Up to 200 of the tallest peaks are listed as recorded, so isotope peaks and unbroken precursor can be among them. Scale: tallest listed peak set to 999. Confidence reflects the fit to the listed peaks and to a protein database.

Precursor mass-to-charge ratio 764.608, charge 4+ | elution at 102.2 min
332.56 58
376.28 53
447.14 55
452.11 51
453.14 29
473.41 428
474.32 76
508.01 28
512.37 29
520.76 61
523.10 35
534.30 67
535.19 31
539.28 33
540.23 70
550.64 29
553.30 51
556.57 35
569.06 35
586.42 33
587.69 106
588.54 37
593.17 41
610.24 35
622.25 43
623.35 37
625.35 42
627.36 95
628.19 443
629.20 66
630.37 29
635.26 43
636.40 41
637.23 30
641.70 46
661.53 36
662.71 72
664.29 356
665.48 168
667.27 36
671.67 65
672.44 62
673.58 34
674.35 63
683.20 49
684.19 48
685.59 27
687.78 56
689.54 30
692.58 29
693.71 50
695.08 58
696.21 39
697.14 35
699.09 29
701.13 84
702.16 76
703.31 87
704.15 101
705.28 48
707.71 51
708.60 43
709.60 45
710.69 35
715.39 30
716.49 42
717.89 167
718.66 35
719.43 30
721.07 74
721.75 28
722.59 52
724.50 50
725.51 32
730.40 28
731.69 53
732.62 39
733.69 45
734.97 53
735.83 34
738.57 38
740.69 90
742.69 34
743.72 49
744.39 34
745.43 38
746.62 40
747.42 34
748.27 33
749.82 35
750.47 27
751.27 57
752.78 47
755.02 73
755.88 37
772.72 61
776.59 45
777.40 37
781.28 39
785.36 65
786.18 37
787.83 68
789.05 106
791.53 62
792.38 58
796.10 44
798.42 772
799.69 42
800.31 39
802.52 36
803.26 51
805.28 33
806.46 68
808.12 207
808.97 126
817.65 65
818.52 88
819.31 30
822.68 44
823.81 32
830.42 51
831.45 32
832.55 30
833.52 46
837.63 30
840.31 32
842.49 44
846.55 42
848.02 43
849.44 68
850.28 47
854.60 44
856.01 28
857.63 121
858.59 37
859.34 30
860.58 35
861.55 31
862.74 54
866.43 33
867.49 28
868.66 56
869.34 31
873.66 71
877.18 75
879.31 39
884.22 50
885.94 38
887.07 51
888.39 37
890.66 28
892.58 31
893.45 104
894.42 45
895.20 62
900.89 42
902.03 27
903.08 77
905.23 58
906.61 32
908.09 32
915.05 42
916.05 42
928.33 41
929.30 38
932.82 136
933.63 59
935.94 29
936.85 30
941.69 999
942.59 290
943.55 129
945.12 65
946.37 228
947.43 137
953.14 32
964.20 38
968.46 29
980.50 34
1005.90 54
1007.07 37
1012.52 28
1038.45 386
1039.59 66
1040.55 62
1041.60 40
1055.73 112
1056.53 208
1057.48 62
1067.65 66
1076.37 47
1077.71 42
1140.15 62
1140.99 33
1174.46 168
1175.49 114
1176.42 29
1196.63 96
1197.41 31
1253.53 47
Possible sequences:
  (+229.16)-YFYDQC(+125.05)PAVAGYGPIEQLPDYNR + a sodium ion in place of a proton (+21.982 Da) (site open)	good
From protein: Cytochrome b-c1 complex subunit 1, mitochondrial (Uqcrc1, Q9CZ13)
Taxon: Mus musculus
Precursor neutral mass: 3054.403 Da
Peak annotations: b2 540.23, b6^2+ 587.69, y5 664.29, y5 iso1 665.48, b3 703.31, y14^2+ 808.12, b4 818.52, y15^2+ 857.63, y17^2+ 941.69, b5 946.37, b5 iso1 947.43, y8-18 1038.45, y8-18 iso1 1039.59, y18^2+ 1055.73, y8 1056.53, y8 iso1 1057.48, b6 1174.46, b6 iso1 1175.49, b18^2+ 1196.63

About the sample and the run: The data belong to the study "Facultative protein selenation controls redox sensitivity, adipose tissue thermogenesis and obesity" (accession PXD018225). Biological source: Mus musculus. Peptides were generated by digestion with trypsin. MS/MS on LTQ Orbitrap Velos, fragmentation by CID. Fragments were measured at unit resolution, so match them within 0.5 m/z.